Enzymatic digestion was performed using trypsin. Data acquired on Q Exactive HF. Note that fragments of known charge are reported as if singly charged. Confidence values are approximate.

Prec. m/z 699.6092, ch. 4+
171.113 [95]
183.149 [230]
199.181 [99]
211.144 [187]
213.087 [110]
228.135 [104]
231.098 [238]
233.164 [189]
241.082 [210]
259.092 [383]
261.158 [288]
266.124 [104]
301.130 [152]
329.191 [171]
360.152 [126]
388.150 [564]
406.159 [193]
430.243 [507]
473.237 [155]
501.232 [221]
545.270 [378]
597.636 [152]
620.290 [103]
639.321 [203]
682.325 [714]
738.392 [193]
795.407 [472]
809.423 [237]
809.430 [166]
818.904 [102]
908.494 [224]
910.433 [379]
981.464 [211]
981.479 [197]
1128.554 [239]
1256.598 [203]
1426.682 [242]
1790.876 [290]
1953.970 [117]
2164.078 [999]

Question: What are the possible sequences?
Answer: EEFLIPIYHQVAVQFADLHDTPGR - confident, 99%

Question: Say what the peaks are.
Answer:
2164.078  y19
682.325  y6
388.150  b3-18
430.243  y4
795.407  y7
259.092  b2
910.433  y8
545.270  y5
1790.876  y16
261.158  FL internal
1426.682  y13
1128.554  y10
231.098  a2
183.149  IP-28 internal
501.232  b4-18
241.082  b2-18
1256.598  y11
639.321  PIYHQ internal
981.479  y9
406.159  b3
738.392  PIYHQV internal
233.164  FL-28 internal
211.144  IP internal
329.191  y3
597.636  y16^3+
301.130  YH internal
1953.970  y17
266.124  HQ internal
228.135  QV internal
620.290  y11-17^2+
818.904  y15-17^2+
171.113  VA internal

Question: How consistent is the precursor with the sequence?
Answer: The calculated value is m/z 699.6092, and the resulting error is -0.1 ppm.